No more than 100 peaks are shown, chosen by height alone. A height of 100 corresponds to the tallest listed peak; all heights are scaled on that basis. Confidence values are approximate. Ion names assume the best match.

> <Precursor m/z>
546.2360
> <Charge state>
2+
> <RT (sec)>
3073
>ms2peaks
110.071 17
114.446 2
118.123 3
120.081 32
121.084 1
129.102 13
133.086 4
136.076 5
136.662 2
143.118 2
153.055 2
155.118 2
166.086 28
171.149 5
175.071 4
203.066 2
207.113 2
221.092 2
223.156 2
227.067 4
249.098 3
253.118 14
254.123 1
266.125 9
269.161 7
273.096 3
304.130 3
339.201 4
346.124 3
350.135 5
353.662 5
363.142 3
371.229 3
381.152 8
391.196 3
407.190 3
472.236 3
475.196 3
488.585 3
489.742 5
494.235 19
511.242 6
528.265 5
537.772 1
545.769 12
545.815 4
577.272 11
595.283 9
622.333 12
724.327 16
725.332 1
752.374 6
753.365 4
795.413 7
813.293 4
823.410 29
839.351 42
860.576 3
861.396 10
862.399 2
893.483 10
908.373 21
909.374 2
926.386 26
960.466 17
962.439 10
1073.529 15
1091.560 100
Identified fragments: y1 at 166.09; y2 at 253.12; b2 at 266.13; b3 at 381.15; b4 at 494.24; b5 at 595.28; b6 at 724.33; b7 at 839.35; b8 at 926.39; y3-H2O at 350.14; b2-NH3 at 249.10; b3-H2O at 363.14; b5-H2O at 577.27; b6-H2O^2 at 353.66; b8-H2O at 908.37; int. DS-CO at 175.07; int. DS at 203.07; int. TED at 346.12; immonium H at 110.07; immonium F at 120.08; immonium F isotope at 121.08; y2 isotope at 254.12; b6 isotope at 725.33; b8-H2O isotope at 909.37
Possible sequences:
1. HQDITEDSF [99%]
Modified residues: none
Molecular formula: C46H66N12O19
Monoisotopic mass: 1090.4567 Da
Species: Homo sapiens
Neutral mass: 1090.457 Da

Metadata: The sample material stems from Homo sapiens. No protease digestion was performed before the peptides were measured. MS instrument: Orbitrap Ascend.